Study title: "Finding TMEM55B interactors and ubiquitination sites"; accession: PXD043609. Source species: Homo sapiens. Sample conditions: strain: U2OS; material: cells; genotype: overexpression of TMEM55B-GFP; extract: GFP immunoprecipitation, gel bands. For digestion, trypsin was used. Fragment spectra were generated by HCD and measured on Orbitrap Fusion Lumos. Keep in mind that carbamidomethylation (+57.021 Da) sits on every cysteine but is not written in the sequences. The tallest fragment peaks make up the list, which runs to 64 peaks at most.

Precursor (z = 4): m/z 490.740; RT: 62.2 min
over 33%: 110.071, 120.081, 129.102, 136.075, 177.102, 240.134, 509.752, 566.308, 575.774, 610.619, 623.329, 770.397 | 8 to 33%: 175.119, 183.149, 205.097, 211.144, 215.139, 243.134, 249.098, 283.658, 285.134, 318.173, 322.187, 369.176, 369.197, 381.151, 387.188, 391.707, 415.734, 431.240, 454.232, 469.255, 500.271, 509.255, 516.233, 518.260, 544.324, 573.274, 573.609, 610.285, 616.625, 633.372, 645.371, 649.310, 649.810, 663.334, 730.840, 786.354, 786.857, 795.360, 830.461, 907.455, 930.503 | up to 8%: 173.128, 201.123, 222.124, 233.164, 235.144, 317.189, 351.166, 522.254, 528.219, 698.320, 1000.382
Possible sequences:
1. LEKEYFDQHFGPFFR	0.99
Chemical formula: C95H126N22O24
Explained intensity: 68%
Bond coverage: 13 of 14
Source protein: NPC intracellular cholesterol transporter 1 (NPC1, O15118)
Location: 390-404
Organism: Homo sapiens
What each peak is:
| m/z | ion |
|---|---|
| 110.071 | imm H |
| 120.081 | imm F |
| 136.075 | imm Y |
| 175.119 | y1 |
| 177.102 | internal-FG-CO |
| 205.097 | internal-FG |
| 215.139 | a2 |
| 243.134 | b2 |
| 283.658 | y4(2+) |
| 285.134 | internal-HF |
| 322.187 | y2 |
| 369.176 | internal-EKE-H2O |
| 381.151 | internal-DQH |
| 387.188 | internal-EKE |
| 454.232 | y7(2+) |
| 469.255 | y3 |
| 500.271 | b4 |
| 509.752 | y8-NH3(2+) |
| 518.260 | y8(2+) |
| 528.219 | internal-FDQH |
| 566.308 | y4 |
| 573.274 | y13(3+) |
| 573.609 | y13(3+) iso1 |
| 575.774 | y9(2+) |
| 623.329 | y5 |
| 649.310 | y10(2+) |
| 649.810 | y10(2+) iso1 |
| 663.334 | b5 |
| 730.840 | y11(2+) |
| 770.397 | y6 |
| 786.354 | y12-H2O(2+) |
| 786.857 | y12-H2O(2+) iso1 |
| 795.360 | y12(2+) |
| 907.455 | y7 |